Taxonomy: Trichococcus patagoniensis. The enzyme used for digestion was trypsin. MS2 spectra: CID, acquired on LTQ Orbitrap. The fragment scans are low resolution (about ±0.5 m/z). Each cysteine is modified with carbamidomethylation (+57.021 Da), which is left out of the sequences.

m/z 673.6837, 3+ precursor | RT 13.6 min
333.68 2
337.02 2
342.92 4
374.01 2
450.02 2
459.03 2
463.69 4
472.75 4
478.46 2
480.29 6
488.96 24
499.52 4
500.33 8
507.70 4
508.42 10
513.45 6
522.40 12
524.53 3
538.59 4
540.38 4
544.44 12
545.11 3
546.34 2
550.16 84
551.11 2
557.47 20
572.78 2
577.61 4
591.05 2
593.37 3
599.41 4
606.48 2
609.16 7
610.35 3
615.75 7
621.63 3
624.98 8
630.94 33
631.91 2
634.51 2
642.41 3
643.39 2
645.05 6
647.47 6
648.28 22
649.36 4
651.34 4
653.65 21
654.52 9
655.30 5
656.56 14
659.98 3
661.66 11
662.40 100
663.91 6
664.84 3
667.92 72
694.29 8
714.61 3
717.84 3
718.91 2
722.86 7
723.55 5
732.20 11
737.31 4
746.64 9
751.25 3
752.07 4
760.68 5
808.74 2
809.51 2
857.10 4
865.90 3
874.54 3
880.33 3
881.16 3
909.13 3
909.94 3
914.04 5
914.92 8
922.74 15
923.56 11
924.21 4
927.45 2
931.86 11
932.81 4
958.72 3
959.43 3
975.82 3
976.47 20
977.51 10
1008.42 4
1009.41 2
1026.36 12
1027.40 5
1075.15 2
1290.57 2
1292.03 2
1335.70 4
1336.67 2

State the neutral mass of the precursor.
2018.029 Da; that is (m/z − 1.00728) times 3.

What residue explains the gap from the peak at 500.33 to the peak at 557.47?
With a residue mass of 57.02, glycine (G) matches the gap of 57.14.

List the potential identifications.
ELERRPYVPGQHGPNNR (prob. 0.99)

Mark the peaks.
488.96 [y9++]; 500.33 [y4]; 522.40 [b8++]; 550.16 [y14+++]; 557.47 [y5]; 630.94 [y16+++]; 656.56 [a5]; 667.92 [parent-H2O+++]; 694.29 [y6]; 732.20 [b12++]; 746.64 [y13++]; 922.74 [b16++]; 976.47 [y9]; 977.51 [y9 isotope]; 1335.70 [y12]; 1336.67 [y12 isotope]

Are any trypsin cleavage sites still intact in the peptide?
1, namely after R4.

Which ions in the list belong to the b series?
b8, b12 and b16.

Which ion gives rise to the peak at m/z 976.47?
m/z 976.47, ion y9, the last 9 residues (PGQHGPNNR), charge 1+.

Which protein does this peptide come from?
Small ribosomal subunit protein uS4 (rpsD, A0A2T5IR70), residues 25 to 41.